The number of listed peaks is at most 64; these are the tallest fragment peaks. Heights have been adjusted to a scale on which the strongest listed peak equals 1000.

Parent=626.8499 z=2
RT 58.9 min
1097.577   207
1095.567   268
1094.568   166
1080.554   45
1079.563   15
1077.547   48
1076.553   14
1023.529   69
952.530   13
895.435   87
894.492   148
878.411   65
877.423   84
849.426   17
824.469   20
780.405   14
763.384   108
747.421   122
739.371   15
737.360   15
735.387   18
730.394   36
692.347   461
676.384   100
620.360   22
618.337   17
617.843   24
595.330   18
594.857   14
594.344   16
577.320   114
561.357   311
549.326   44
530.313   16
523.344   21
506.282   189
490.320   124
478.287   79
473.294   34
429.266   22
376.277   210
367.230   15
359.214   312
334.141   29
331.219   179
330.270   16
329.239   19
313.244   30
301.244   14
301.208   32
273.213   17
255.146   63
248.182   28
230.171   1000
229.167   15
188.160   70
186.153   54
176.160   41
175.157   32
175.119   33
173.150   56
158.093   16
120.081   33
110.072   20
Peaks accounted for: whole tag at 230.171 | b4 at 692.347 | b1 at 359.214 | y3 at 561.357 | y1 at 376.277 | b2 at 506.282 | a1 at 331.219 | y6 at 894.492 | y2 at 490.320 | y5 at 747.421 | b3 at 577.320 | b5 at 763.384 | y4 at 676.384 | b6 at 877.423 | a2 at 478.287 | a3 at 549.326 | y5-NH3 at 730.394 | y2-NH3 at 473.294 | imm F at 120.081 | internal FAD at 334.141 | precursor-H2O++ at 617.843 | a5 at 735.387 | precursor-NH3++ at 618.337 | a6 at 849.426
Best candidate: [TMT6plex]-EFADANK[TMT6plex]
Probability correct: 99%
Molecular formula: C50[13C]8H91N11[15N]2O17
Calculated mass: 1251.6865 Da
Precursor mass error: -1.0 ppm
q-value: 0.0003
Protein match: GTP-binding protein YPT1 (YPT1, P01123)
Residues: 138-144
Taxon: Saccharomyces cerevisiae
Precursor neutral mass: 1251.685 Da

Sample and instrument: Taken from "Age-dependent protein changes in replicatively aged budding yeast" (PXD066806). This one is from Saccharomyces cerevisiae. Sample details: strain: BY4743 (diploid); material: isolated nuclei. Digestion protease: trypsin. Run on Q Exactive.